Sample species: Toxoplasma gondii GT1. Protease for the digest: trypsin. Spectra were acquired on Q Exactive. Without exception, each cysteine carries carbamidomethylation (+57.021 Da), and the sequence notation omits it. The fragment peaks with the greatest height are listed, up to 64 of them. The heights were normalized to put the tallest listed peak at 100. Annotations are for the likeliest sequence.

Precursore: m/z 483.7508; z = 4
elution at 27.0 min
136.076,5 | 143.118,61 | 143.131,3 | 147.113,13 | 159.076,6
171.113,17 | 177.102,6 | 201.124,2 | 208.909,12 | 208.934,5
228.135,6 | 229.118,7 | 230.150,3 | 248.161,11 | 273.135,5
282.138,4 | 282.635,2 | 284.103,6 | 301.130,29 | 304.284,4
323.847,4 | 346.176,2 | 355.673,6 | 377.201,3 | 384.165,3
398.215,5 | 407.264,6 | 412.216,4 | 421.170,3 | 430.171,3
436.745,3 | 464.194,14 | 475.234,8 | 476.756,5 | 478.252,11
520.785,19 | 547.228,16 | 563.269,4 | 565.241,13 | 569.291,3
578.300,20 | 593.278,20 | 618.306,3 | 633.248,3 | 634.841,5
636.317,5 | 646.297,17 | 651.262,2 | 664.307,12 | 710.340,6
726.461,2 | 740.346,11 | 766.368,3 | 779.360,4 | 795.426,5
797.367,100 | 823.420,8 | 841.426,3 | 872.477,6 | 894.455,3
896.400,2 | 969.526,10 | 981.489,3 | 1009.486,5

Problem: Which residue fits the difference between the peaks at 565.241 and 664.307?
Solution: The observed gap, 99.066, agrees with the residue mass of valine (V), 99.068.

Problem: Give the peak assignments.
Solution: 147.113 is y1, 407.264 is y3, 872.477 is y7, 436.745 is y7^2, 969.526 is y8, 323.847 is y8^3, 520.785 is y9^2, 578.300 is y10^2, 634.841 is y11^2, 301.130 is b2, 464.194 is b3, 565.241 is b4, 664.307 is b5, 476.756 is y8-17^2, 569.291 is y10-18^2, 547.228 is b4-18, 646.297 is b5-18, 273.135 is a2, 636.317 is a5, 563.269 is int. PGHRD, 710.340 is int. PGHRDF, 136.076 is immonium Y

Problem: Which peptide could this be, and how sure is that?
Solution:
- YHYTVIDAPGHRDFIK (0.99)

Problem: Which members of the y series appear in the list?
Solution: y1, y3, y7, y8, y9, y10 and y11.

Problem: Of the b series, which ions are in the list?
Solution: b2, b3, b4 and b5.